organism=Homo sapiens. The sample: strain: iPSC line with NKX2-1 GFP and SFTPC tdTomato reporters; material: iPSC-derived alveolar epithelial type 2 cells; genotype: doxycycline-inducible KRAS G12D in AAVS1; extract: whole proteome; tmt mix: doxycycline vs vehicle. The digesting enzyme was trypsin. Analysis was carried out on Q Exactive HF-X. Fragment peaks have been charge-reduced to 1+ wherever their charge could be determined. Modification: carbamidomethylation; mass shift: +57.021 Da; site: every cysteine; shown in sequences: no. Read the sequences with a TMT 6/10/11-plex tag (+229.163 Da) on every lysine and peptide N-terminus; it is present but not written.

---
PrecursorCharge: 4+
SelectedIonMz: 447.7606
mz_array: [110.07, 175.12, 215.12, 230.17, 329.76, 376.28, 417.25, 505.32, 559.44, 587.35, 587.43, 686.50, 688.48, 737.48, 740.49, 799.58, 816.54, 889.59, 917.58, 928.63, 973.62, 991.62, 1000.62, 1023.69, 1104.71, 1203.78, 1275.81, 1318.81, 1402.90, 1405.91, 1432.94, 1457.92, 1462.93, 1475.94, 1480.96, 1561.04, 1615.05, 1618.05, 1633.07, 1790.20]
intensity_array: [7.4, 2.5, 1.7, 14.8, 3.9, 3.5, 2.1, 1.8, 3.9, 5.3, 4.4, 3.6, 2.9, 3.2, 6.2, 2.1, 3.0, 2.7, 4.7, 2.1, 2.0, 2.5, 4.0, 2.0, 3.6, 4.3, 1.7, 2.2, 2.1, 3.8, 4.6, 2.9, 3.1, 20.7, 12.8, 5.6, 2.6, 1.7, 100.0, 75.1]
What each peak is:
175.12,y1
417.25,y3
587.35,y5
688.48,b2
816.54,b3
917.58,b4
1000.62,b5-CH4SO
889.59,a4
110.07,immonium H
230.17,whole tag
Best hit: TKQTM(ox)HGILER
P(correct): 0.90
Modified residues: oxidation on M5 | Formula: C71[13C]8H136N20[15N]2O22S | Monoisotopic mass: 1787.0129 Da | Precursor error: +0.2 ppm | Explained intensity: 15% | Bond coverage: 6 of 10 | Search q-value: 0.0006 | From protein: Fructose-2,6-bisphosphatase TIGAR (TIGAR, Q9NQ88) | Taxon: Homo sapiens | Observed mass: 1787.013 Da